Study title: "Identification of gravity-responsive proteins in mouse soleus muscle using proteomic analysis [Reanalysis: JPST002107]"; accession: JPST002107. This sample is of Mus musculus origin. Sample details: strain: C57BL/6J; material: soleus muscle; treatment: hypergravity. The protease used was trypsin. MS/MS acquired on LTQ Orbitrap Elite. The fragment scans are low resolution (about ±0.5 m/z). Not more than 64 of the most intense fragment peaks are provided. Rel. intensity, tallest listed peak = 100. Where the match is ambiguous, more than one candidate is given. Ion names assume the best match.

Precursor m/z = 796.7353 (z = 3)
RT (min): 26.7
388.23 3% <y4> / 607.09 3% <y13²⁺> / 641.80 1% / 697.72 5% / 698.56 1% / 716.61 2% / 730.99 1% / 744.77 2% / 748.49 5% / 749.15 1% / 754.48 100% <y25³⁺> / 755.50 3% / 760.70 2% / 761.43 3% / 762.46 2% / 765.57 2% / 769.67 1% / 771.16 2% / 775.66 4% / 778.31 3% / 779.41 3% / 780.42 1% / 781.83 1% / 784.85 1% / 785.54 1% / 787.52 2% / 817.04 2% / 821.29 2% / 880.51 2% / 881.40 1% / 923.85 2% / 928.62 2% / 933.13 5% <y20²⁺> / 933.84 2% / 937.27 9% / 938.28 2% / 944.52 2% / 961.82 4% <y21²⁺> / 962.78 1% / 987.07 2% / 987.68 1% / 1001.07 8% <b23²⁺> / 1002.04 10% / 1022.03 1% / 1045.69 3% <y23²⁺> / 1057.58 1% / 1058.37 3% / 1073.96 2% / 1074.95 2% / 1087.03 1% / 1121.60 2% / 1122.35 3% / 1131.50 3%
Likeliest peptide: GAP[+15.9949]GPAGPKGSPGEAGRP[+15.9949]GEAGLP[+15.9949]GAK
Confidence: 65%